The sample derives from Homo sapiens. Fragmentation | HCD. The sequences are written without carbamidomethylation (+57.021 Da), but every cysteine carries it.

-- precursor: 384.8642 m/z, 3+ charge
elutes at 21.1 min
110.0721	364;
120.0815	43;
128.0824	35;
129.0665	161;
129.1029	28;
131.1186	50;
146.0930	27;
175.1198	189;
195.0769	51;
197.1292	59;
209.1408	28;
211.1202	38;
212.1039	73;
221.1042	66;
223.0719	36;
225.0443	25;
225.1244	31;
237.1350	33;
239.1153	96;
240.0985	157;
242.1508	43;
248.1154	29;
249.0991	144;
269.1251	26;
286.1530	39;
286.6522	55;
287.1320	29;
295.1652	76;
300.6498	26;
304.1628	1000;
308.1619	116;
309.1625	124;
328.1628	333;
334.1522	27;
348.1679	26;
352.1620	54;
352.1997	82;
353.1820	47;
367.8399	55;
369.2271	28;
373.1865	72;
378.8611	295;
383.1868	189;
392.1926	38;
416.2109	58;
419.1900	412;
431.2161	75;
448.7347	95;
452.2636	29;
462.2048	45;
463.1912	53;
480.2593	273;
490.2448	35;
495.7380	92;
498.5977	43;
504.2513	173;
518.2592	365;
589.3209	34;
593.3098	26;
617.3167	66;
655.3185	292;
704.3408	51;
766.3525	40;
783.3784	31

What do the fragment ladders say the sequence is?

The 3+ precursor at m/z 384.8642 corresponds to a neutral mass of 1151.571 Da.

y ions: C-terminus first, starting mass water plus a proton (19.018):
y1 175.1198: +156.1020 = R
y2 304.1628: +129.0430 = E
y3 419.1900: +115.0272 = D
y4 518.2592: +99.0692 = V
y5 655.3185: +137.0593 = H
y6 783.3784: +128.0599 = Q
Beyond the last y ion, up to the whole peptide (MH+): 369.20 = a stretch that the mass alone does not identify

From these steps alone: <369.20>QHVDER.

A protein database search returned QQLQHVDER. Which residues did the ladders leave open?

QQL weighs 369.201, for the gap of 369.20.
The peptide's calculated mass is 1151.568 Da.

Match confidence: 0.99
Identified fragments: 175.12 [y1] | 304.16 [y2] | 419.19 [y3] | 518.26 [y4] | 655.32 [y5] | 328.16 [y5^2+] | 783.38 [y6] | 392.19 [y6^2+] | 448.73 [y7^2+] | 286.15 [y2-H2O] | 766.35 [y6-NH3] | 383.19 [y6-H2O^2+] | 504.25 [y8-NH3^2+] | 239.12 [b2-H2O] | 240.10 [b2-NH3] | 352.20 [b3-H2O] | 353.18 [b3-NH3] | 480.26 [b4-H2O] | 617.32 [b5-H2O] | 309.16 [b5-H2O^2+] | 416.21 [b7-H2O^2+] | 378.86 [prec-H2O^3+] | 209.14 [int HV-CO] | 237.14 [int HV] | 242.15 [int QL] | 352.16 [int HVD] | 110.07 [imm(H)]